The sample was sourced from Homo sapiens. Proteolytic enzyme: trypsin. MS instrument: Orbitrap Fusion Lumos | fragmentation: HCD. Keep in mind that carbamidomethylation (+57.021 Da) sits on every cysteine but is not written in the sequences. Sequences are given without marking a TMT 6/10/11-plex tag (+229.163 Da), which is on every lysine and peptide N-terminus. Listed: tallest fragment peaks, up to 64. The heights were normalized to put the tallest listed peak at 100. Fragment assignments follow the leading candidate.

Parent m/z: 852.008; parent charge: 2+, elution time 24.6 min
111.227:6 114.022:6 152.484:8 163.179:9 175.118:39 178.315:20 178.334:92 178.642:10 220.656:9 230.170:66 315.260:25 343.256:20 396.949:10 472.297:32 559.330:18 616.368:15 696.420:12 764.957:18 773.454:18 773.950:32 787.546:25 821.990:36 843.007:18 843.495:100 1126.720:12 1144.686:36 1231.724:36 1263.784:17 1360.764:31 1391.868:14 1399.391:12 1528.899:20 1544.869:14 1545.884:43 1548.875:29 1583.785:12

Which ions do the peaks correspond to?
843.495 precursor-NH3++, 230.170 tag ion, 175.118 y_1+, 1144.686 y_7+, 1231.724 y_8+, 472.297 b_2+, 1360.764 y_9+, 315.260 a_1+, 343.256 b_1+, 1528.899 b_9+, 559.330 b_3+, 764.957 b_9++, 843.007 precursor-H2O++, 1263.784 b_7+, 616.368 y_8++, 1391.868 b_8+, 696.420 b_8++, 1126.720 b_6+

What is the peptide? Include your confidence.
IESPLKHQHR (99%)